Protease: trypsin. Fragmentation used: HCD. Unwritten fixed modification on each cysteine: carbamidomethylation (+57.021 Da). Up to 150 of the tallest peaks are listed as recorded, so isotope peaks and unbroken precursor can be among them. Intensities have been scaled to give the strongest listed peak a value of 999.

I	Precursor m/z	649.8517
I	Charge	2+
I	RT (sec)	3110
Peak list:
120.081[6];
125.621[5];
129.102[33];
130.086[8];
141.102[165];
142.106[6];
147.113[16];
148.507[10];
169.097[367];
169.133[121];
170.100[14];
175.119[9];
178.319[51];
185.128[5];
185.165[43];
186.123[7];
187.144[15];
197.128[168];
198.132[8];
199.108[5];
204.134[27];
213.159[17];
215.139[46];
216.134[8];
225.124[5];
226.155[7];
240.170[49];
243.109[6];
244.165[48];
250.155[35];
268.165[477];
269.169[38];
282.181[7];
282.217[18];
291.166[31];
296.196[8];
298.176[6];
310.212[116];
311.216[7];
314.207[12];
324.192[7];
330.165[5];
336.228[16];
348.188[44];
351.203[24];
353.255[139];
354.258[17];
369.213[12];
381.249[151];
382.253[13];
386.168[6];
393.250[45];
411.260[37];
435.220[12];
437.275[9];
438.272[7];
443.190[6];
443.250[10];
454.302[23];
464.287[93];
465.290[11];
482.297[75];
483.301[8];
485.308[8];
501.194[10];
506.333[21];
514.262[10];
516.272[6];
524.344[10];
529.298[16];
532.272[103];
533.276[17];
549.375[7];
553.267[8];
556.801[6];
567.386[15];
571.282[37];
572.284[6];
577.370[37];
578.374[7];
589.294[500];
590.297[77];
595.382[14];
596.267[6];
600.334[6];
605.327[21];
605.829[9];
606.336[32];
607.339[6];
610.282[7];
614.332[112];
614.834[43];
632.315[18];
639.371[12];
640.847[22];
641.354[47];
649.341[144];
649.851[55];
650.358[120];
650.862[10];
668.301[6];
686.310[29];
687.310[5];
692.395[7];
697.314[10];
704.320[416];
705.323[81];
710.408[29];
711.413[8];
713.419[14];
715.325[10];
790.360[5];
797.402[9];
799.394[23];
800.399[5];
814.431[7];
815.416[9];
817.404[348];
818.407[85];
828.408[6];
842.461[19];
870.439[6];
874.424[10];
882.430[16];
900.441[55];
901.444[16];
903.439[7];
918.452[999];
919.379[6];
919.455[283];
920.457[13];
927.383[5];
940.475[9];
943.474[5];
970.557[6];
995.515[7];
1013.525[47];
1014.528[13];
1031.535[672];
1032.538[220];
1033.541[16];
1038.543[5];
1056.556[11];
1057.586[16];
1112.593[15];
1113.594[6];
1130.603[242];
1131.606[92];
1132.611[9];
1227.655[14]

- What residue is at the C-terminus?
  K (lysine).

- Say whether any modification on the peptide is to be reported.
  The answer is no.

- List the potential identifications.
  APVITIDGPSGSGK
Confidence in the match: 99%

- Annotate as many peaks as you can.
  129.102 = y(1)-H2O+, 130.086 = y(1)-NH3+, 141.102 = a(2)+, 142.106 = a(2)+ 13C, 147.113 = y(1)+, 169.097 = b(2)+, 169.133 = internal PV-CO, 170.100 = b(2)+ 13C, 185.165 = internal VI-CO, 186.123 = y(2)-H2O+, 187.144 = internal IT-CO, 197.128 = internal PV, 198.132 = internal PV 13C, 204.134 = y(2)+, 213.159 = internal VI, 215.139 = internal IT, 240.170 = a(3)+, 250.155 = b(3)-H2O+, 268.165 = b(3)+, 269.169 = b(3)+ 13C, 291.166 = y(3)+, 296.196 = internal VIT-H2O, 310.212 = internal PVI, 311.216 = internal PVI 13C, 314.207 = internal VIT, 330.165 = internal TID, 348.188 = y(4)+, 353.255 = a(4)+, 354.258 = a(4)+ 13C, 381.249 = b(4)+, 382.253 = b(4)+ 13C, 386.168 = internal PSGSG, 411.260 = internal PVIT, 435.220 = y(5)+, 443.250 = internal ITID, 454.302 = a(5)+, 464.287 = b(5)-H2O+, 465.290 = b(5)-H2O+ 13C, 482.297 = b(5)+, 483.301 = b(5)+ 13C, 514.262 = y(6)-H2O+, 516.272 = y(11)++, 524.344 = internal PVITI, 532.272 = y(6)+, 533.276 = y(6)+ 13C, 556.801 = y(12)-H2O++, 567.386 = a(6)+, 571.282 = y(7)-H2O+, 572.284 = y(7)-H2O+ 13C, 577.370 = b(6)-H2O+, 578.374 = b(6)-H2O+ 13C, 589.294 = y(7)+, 590.297 = y(7)+ 13C, 595.382 = b(6)+, 605.327 = y(13)-H2O++, 605.829 = y(13)-H2O++ 13C, 614.332 = y(13)++, 614.834 = y(13)++ 13C, 639.371 = internal PVITID, 640.847 = prec-H2O++, 649.851 = prec++, 686.310 = y(8)-H2O+, 687.310 = y(8)-H2O+ 13C, 692.395 = b(7)-H2O+, 704.320 = y(8)+, 705.323 = y(8)+ 13C, 710.408 = b(7)+, 711.413 = b(7)+ 13C, 799.394 = y(9)-H2O+, 800.399 = y(9)-H2O+ 13C, 817.404 = y(9)+, 818.407 = y(9)+ 13C, 900.441 = y(10)-H2O+, 901.444 = y(10)-H2O+ 13C, 918.452 = y(10)+, 919.455 = y(10)+ 13C, 920.457 = y(10)+ 13C2, 1013.525 = y(11)-H2O+, 1014.528 = y(11)-H2O+ 13C, 1031.535 = y(11)+, 1032.538 = y(11)+ 13C, 1033.541 = y(11)+ 13C2, 1112.593 = y(12)-H2O+, 1113.594 = y(12)-H2O+ 13C, 1130.603 = y(12)+, 1131.606 = y(12)+ 13C, 1132.611 = y(12)+ 13C2, 1227.655 = y(13)+

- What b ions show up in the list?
  b2, b3, b4, b5, b6 and b7.